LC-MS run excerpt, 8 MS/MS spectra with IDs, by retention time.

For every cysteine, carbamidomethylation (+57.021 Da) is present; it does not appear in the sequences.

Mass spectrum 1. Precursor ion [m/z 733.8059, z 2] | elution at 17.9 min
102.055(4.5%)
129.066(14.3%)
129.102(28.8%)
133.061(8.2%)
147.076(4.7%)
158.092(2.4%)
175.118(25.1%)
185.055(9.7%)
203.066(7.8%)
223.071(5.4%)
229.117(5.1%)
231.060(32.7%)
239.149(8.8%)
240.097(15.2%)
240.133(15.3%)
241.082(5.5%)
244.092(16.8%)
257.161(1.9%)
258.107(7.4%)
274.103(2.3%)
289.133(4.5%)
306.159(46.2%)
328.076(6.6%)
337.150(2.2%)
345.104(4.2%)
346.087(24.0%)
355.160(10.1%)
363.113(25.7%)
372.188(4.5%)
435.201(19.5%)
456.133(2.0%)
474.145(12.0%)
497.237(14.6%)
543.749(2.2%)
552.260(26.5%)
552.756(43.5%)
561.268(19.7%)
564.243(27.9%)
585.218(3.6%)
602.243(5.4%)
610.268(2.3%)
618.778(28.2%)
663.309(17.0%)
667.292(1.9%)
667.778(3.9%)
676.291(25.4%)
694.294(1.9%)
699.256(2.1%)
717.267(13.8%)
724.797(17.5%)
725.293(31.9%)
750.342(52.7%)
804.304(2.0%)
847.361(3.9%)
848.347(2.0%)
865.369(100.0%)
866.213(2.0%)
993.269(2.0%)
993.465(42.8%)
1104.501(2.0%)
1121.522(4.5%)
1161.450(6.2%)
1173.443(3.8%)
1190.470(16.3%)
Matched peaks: 175.12 (y1 +R), 306.16 (y2 +M), 435.20 (y3 +E), 564.24 (y4 +E), 663.31 (y5 +V), 750.34 (y6 +S), 865.37 (y7 +D), 993.47 (y8 +K), 497.24 (y8(2+)), 1121.52 (y9 +Q), 561.27 (y9(2+)), 618.78 (y10(2+) +D), 676.29 (y11(2+) +D), 231.06 (b2 +DD), 346.09 (b3 +D), 474.15 (b4 +Q), 602.24 (b5 +K), 717.27 (b6 +D), 804.30 (b7 +S), 1161.45 (b10 +VEE), 158.09 (y1-NH3), 289.13 (y2-NH3), 847.36 (y7-H2O), 848.35 (y7-NH3), 1104.50 (y9-NH3), 552.26 (y9-H2O(2+)), 552.76 (y9-NH3(2+)), 610.27 (y10-NH3(2+)), 667.29 (y11-H2O(2+)), 667.78 (y11-NH3(2+)), 328.08 (b3-H2O), 456.13 (b4-H2O), 585.22 (b5-NH3), 699.26 (b6-H2O), 203.07 (a2), 724.80 (prec-H2O(2+)), 725.29 (prec-NH3(2+)), 229.12 (internal VE), 244.09 (internal DQ), 257.16 (internal QK), 372.19 (internal DQK), 102.06 (imm. E)
Likeliest peptide: DDDQKDSVEEMR (confidence 0.99)

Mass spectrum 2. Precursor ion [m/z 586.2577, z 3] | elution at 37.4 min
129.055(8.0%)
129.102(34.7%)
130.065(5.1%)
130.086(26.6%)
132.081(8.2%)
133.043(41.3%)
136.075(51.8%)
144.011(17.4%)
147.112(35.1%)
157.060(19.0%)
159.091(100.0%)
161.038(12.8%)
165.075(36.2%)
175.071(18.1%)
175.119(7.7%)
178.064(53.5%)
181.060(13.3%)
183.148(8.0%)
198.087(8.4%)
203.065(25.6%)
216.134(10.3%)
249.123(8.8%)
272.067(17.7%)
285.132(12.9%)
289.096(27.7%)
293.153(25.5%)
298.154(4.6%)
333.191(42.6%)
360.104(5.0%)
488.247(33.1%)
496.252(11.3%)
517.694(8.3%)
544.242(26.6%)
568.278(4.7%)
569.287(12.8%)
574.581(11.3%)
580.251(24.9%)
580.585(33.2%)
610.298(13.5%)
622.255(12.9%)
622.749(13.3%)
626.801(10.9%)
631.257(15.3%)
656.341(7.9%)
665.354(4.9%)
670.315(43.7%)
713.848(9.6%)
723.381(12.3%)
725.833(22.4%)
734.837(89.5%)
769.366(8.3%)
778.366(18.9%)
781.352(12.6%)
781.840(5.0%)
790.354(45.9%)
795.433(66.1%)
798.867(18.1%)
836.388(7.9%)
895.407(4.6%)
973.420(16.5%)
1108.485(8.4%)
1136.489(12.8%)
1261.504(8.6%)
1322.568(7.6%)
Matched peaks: 147.11 (y1 +K), 333.19 (y2 +W), 496.25 (y3 +Y), 610.30 (y4 +N), 723.38 (y5 +L), 569.29 (y8(2+) +REE), 626.80 (y9(2+) +D), 670.32 (y10(2+) +S), 734.84 (y11(2+) +E), 798.87 (y12(2+) +Q), 289.10 (b2 +CQ), 517.69 (b8(2+)), 1261.50 (b10 +LN), 631.26 (b10(2+)), 129.10 (y1-H2O), 130.09 (y1-NH3), 725.83 (y11-H2O(2+)), 790.35 (y12-NH3(2+)), 272.07 (b2-NH3), 622.26 (b10-H2O(2+)), 622.75 (b10-NH3(2+)), 133.04 (a1), 580.25 (prec-H2O(3+)), 580.59 (prec-NH3(3+)), 175.07 (internal SD-CO), 203.07 (internal SD), 136.08 (imm. Y), 159.09 (imm. W)
Likeliest peptide: CQESDREELNYWK (confidence 0.99)

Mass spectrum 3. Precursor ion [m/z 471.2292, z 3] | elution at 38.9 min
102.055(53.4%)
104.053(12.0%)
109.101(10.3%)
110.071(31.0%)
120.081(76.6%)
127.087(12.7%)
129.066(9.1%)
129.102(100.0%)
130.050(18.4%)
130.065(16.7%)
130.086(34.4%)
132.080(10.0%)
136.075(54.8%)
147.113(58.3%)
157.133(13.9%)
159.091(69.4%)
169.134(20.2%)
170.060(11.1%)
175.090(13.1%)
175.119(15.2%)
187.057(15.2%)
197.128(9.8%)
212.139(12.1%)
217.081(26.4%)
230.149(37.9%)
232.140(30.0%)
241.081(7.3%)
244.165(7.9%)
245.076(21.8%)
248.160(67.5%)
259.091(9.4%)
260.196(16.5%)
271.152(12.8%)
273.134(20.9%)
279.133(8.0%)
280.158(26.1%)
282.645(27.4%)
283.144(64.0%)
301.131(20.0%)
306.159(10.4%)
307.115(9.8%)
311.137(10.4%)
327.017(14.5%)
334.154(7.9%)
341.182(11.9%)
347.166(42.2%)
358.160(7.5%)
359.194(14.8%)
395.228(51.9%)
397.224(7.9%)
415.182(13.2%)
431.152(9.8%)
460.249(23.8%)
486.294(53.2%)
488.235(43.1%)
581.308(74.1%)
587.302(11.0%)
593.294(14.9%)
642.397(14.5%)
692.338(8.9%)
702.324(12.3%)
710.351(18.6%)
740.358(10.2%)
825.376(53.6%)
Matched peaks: 147.11 (y1 +K), 248.16 (y2 +T), 395.23 (y3 +F), 581.31 (y4 +W), 710.35 (y5 +E), 825.38 (y6 +N[Deamidated]), 230.15 (b2 +TK), 359.19 (b3 +E), 488.24 (b4 +E), 587.30 (b5 +V), 702.32 (b6 +N[Deamidated]), 129.10 (y1-H2O), 130.09 (y1-NH3), 282.65 (y4-NH3(2+)), 692.34 (y5-H2O), 347.17 (y5-NH3(2+)), 212.14 (b2-H2O), 341.18 (b3-H2O), 217.08 (internal N[Deamidated]E-CO), 241.08 (internal EE-H2O), 245.08 (internal N[Deamidated]E), 259.09 (internal EE), 306.16 (internal WF-CO), 334.15 (internal WF), 358.16 (internal EEV), 431.15 (internal N[Deamidated]EW), 102.06 (imm. E), 120.08 (imm. F), 159.09 (imm. W)
Likeliest peptide: TKEEVN[Deamidated]EWFTK (confidence 0.99)

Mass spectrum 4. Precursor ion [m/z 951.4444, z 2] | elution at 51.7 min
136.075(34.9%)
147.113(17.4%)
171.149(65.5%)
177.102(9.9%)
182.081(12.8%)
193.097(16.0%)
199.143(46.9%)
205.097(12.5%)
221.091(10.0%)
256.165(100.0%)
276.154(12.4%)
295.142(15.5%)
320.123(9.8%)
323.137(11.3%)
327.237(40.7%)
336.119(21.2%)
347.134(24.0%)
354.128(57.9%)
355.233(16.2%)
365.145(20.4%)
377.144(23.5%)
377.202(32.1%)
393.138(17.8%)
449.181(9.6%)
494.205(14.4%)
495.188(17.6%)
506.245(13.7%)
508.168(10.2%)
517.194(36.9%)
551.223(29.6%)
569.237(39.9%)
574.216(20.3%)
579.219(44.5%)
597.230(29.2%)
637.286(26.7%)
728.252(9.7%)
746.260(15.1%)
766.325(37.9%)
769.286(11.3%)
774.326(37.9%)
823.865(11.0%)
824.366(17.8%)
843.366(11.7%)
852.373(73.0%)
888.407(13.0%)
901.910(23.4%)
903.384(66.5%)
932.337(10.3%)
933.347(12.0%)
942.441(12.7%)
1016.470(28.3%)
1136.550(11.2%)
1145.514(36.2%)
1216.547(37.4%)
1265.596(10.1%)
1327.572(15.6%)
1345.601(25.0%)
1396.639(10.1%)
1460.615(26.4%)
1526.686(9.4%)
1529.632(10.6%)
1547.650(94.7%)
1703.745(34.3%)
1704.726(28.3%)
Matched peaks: 147.11 (y1 +K), 276.15 (y2 +E), 377.20 (y3 +T), 506.25 (y4 +E), 637.29 (y5 +M), 766.33 (y6 +E), 903.38 (y7 +H), 1016.47 (y8 +L), 1145.51 (y9 +E), 1216.55 (y10 +A), 1345.60 (y11 +E), 1460.62 (y12 +D), 1547.65 (y13 +S), 774.33 (y13(2+)), 823.87 (y14(2+) +V), 1703.75 (y15 +G), 852.37 (y15(2+)), 901.91 (y16(2+) +V), 199.14 (b2 +VV), 256.17 (b3 +G), 355.23 (b4 +V), 1136.55 (b11), 1265.60 (b12 +E), 1396.64 (b13 +M), 1327.57 (y11-H2O), 1529.63 (y13-H2O), 843.37 (y15-H2O(2+)), 171.15 (a2), 327.24 (a4), 942.44 (prec-H2O(2+)), 824.37 (y14(2+) M+1)
Likeliest peptide: VVGVSDEAELHEMETEK (confidence 0.99)

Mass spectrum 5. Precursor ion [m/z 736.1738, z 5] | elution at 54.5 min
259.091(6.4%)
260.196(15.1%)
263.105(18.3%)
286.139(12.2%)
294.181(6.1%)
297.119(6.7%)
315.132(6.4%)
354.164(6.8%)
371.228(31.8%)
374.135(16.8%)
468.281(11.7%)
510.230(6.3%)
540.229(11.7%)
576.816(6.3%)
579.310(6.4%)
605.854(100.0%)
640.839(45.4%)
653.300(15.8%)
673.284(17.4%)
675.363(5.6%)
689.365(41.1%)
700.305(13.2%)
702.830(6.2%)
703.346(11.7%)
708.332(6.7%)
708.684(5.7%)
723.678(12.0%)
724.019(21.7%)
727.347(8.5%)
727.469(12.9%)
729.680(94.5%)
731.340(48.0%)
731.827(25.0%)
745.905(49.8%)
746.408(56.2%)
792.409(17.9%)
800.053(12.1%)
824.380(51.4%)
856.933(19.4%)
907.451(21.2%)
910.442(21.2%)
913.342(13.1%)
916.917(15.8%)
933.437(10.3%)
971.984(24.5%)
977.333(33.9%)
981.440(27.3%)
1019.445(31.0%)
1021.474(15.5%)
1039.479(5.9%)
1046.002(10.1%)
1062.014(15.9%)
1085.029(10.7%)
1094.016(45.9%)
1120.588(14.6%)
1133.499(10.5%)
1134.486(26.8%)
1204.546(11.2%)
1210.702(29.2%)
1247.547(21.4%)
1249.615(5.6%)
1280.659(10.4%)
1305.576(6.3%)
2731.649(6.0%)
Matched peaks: 260.20 (y2 +IK), 727.47 (y6), 1210.70 (y10), 605.85 (y10(2+)), 792.41 (y13(2+) +EED), 856.93 (y14(2+) +E), 907.45 (y15(2+) +T), 971.98 (y16(2+) +E), 1094.02 (y18(2+) +PM[Oxidation]), 729.68 (y18(3+)), 371.23 (b3 +IKE), 468.28 (b4 +P), 1280.66 (b11), 640.84 (b11(2+)), 689.37 (b12(2+) +P), 745.91 (b13(2+) +L), 1062.01 (y18-CH4SO(2+)), 259.09 (internal EE), 374.14 (internal PM[Oxidation]E), 540.23 (internal PSEEP), 746.41 (b13(2+) M+1)
Likeliest peptide: IKEPIKEPSEEPLPM[Oxidation]ETEEEDPKEEPIKEIK (confidence 0.90)

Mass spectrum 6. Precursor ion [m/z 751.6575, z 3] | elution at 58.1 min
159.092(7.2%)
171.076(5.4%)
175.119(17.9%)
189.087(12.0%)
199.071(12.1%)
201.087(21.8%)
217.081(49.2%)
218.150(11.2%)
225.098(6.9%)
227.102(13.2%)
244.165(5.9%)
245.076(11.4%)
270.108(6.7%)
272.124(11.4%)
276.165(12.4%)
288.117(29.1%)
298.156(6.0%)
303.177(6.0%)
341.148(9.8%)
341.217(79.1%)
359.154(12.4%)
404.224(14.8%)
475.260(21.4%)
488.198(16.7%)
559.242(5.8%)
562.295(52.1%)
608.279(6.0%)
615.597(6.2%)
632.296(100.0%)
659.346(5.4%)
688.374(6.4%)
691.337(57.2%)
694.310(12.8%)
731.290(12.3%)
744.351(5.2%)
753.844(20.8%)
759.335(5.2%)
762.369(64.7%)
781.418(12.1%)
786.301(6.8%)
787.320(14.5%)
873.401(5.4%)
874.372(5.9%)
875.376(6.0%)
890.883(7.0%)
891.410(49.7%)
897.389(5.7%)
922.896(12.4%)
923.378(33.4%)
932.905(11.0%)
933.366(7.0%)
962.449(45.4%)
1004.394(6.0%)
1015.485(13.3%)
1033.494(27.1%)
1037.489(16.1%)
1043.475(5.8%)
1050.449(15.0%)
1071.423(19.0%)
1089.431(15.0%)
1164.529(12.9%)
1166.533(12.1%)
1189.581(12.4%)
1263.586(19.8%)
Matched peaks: 175.12 (y1 +R), 276.17 (y2 +T), 404.22 (y3 +Q), 475.26 (y4 +A), 562.30 (y5 +S), 691.34 (y6 +E), 762.37 (y7 +A), 891.41 (y8 +E), 962.45 (y9 +A), 1033.49 (y10 +A), 1164.53 (y11 +M), 217.08 (b2 +SE), 288.12 (b3 +A), 359.15 (b4 +A), 488.20 (b5 +E), 559.24 (b6 +A), 731.29 (b8 +GN[Deamidated]), 1089.43 (b12), 744.35 (y7-H2O), 873.40 (y8-H2O), 1015.49 (y10-H2O), 874.37 (y18-H2O(2+)), 199.07 (b2-H2O), 270.11 (b3-H2O), 341.15 (b4-H2O), 1071.42 (b12-H2O), 189.09 (a2), 201.09 (internal EA), 272.12 (internal EAA)
Likeliest peptide: SEAAEAGN[Deamidated]GAETMAAEAESAQTR (confidence 0.99)

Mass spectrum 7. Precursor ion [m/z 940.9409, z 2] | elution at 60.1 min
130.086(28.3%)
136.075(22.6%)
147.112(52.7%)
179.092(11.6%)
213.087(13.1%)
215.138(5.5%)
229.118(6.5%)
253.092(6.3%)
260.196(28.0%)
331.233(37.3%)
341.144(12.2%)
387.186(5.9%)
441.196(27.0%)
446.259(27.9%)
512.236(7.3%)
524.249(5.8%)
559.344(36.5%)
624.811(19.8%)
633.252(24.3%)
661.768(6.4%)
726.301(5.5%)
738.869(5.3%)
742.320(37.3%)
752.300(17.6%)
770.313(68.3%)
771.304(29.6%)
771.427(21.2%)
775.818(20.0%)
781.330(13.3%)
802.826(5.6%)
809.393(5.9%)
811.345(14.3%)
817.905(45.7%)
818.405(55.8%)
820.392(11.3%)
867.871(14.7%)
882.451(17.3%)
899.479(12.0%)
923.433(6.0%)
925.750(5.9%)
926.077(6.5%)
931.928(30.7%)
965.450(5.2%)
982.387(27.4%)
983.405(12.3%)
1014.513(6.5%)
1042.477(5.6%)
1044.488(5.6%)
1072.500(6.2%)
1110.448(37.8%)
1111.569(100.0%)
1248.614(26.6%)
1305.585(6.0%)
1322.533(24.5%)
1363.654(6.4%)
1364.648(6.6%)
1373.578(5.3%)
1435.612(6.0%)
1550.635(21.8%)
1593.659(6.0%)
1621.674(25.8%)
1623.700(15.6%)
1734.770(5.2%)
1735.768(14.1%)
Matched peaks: 147.11 (y1 +K), 260.20 (y2 +I), 331.23 (y3 +A), 446.26 (y4 +D), 559.34 (y5 +L), 771.43 (y7 +PD), 899.48 (y8 +Q), 1014.51 (y9 +D), 1111.57 (y10 +P), 1248.61 (y11 +H), 624.81 (y11(2+)), 1363.65 (y12 +D), 738.87 (y13(2+) +L), 817.91 (y15(2+) +GT), 633.25 (b6), 770.31 (b7 +H), 982.39 (b9 +PD), 1110.45 (b10 +Q), 1322.53 (b12 +PD), 661.77 (b12(2+)), 1435.61 (b13 +L), 1550.64 (b14 +D), 775.82 (b14(2+)), 1621.67 (b15 +A), 811.35 (b15(2+)), 1734.77 (b16 +I), 130.09 (y1-NH3), 882.45 (y8-NH3), 809.39 (y15-NH3(2+)), 752.30 (b7-H2O), 802.83 (b15-NH3(2+)), 742.32 (a7), 931.93 (prec-H2O(2+)), 213.09 (internal PD), 215.14 (internal TL), 229.12 (internal LD), 253.09 (internal DH), 341.14 (internal PDQ), 387.19 (internal N[Deamidated]GTL), 441.20 (internal PDLD), 512.24 (internal PDLDA), 818.41 (y15(2+) M+1), 1364.65 (y12 M+1)
Likeliest peptide: MN[Deamidated]GTLDHPDQPDLDAIK (confidence 0.99)

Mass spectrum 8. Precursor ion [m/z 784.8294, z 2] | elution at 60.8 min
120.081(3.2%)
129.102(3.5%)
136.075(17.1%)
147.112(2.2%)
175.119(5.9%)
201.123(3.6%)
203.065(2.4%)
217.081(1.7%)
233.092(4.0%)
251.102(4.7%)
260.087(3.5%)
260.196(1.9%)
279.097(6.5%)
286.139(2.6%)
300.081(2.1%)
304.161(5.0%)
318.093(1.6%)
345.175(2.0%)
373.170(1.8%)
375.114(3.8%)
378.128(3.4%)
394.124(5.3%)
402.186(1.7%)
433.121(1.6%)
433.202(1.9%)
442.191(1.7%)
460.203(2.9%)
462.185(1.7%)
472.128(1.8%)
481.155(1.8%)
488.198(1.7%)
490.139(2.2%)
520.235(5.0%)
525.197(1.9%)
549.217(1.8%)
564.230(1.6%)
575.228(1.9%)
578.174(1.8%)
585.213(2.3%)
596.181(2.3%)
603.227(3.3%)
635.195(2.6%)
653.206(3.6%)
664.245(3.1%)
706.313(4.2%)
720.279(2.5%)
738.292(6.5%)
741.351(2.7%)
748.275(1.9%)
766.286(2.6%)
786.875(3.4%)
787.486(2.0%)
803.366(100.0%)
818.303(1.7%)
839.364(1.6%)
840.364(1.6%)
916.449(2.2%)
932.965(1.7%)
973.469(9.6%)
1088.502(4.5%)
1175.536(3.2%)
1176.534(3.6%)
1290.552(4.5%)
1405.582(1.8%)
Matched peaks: 175.12 (y1 +R), 304.16 (y2 +E), 433.20 (y3 +E), 520.24 (y4 +S), 706.31 (y5 +W), 803.37 (y6 +P), 402.19 (y6(2+)), 916.45 (y7 +I), 973.47 (y8 +G), 1088.50 (y9 +D), 1175.54 (y10 +S), 1290.55 (y11 +D), 1405.58 (y12 +D), 279.10 (b2 +YD), 394.12 (b3 +D), 481.16 (b4 +S), 596.18 (b5 +D), 653.21 (b6 +G), 766.29 (b7 +I), 578.17 (b5-H2O), 635.20 (b6-H2O), 748.28 (b7-H2O), 251.10 (a2), 738.29 (a7), 203.07 (internal DS), 217.08 (internal SE), 260.09 (internal SDG), 286.14 (internal DGI), 300.08 (internal DDS-H2O), 318.09 (internal DDS), 373.17 (internal SDGI), 375.11 (internal DSDG), 433.12 (internal DDSD), 136.08 (imm. Y), 1176.53 (y10 M+1)
Likeliest peptide: YDDSDGIPWSEER (confidence 0.99)

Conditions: The sample derives from Homo sapiens. Sample details: strain: K562; treatment: none (nuclear proteome); extract: nuclear extract, FASP digest; method: label-free, SAX fractionation; fraction: SAX pH 3. Proteins were digested with trypsin. Fragmentation type: HCD.